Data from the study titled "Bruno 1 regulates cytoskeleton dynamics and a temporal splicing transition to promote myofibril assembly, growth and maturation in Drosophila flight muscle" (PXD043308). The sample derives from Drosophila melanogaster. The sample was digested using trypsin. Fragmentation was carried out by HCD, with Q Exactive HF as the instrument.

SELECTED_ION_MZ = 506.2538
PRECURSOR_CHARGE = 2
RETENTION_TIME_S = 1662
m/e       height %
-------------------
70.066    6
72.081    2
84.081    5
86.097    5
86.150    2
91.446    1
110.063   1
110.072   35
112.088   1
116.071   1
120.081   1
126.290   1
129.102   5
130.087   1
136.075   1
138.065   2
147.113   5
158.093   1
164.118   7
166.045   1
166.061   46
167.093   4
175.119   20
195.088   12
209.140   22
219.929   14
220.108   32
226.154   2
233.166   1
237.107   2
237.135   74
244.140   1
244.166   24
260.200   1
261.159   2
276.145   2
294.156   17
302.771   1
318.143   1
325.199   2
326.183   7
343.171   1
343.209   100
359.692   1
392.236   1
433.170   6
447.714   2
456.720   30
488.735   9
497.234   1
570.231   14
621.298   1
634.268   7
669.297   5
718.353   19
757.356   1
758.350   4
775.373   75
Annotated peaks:
ion	m/z
imm P	70.066
imm V	72.081
imm H	110.072
imm R-NH3	112.088
imm Y	136.075
y_1-NH3	158.093
internal-HG-CO	167.093
y_1	175.119
internal-HG	195.088
a_2	209.140
b_2	237.135
b_3-H2O	276.145
b_3	294.156
internal-GPY	318.143
y_3-H2O	325.199
y_3-NH3	326.183
y_3	343.209
internal-GPYD	433.170
y_8-H2O++	447.714
y_8++	456.720
y_5	621.298
b_6	669.297
y_6	718.353
y_7-H2O	757.356
y_7-NH3	758.350
y_7	775.373
Possible identities:
* VHGPYDPAR [99%]
Modified residues: none
Calculated mass: 1010.4934 Da
Precursor error: -0.3 ppm
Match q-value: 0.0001
Measured neutral mass: 1010.493 Da